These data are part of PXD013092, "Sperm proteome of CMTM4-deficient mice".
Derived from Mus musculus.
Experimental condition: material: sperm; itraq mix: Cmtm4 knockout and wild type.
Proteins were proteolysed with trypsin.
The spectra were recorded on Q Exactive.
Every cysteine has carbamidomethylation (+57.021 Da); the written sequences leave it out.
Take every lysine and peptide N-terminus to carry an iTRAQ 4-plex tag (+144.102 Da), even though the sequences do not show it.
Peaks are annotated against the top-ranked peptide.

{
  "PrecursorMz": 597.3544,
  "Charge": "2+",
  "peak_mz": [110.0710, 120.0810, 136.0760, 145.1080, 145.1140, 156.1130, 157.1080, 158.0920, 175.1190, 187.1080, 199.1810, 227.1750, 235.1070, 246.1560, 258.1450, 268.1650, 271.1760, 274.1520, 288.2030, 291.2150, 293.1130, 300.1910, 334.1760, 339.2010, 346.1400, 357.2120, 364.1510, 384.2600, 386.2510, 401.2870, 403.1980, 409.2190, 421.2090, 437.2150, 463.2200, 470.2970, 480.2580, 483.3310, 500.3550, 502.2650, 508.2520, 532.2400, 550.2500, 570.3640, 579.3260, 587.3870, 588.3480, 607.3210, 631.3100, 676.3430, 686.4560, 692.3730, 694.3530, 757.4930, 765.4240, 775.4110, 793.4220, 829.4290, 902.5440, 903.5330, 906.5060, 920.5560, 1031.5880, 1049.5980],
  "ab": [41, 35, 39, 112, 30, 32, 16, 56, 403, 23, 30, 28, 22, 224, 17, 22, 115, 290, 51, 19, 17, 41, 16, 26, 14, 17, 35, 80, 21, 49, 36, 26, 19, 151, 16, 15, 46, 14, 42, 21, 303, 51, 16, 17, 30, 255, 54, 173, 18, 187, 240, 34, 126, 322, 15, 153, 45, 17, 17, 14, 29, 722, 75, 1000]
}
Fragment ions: y1 (175.1190), y2 (288.2030), y3 (401.2870), y4 (500.3550), y5 (587.3870), y6 (686.4560), y7 (757.4930), y8 (920.5560), b1 (274.1520), b2 (437.2150), b3 (508.2520), b4 (607.3210), b5 (694.3530), b6 (793.4220), b7 (906.5060), y1-H2O (157.1080), y1-NH3 (158.0920), y2-NH3 (271.1760), y3-NH3 (384.2600), y4-NH3 (483.3310), y5-NH3 (570.3640), y8-H2O (902.5440), y8-NH3 (903.5330), b5-H2O (676.3430), b6-H2O (775.4110), a1 (246.1560), a2 (409.2190), a3 (480.2580), a4 (579.3260), a6 (765.4240), prec-H2O++ (588.3480), VS internal (187.1080), LL-CO internal (199.1810), LL internal (227.1750), YA internal (235.1070), AVS internal (258.1450), SVL internal (300.1910), YAV internal (334.1760), AVSV internal (357.2120), YAVS internal (421.2090), immonium Y (136.0760), whole tag (145.1080)
Putative IDs:
* EYAVSVLLR [0.99]
Modifications: only the fixed ones | Calculated monoisotopic mass: 1192.6938 Da | Protein: Albumin (ALB, P02769) | Location: 363-371 | Organism: Bos taurus | Precursor neutral mass: 1192.694 Da | Specificity: one end was not made by the enzyme | Order taken from the database: none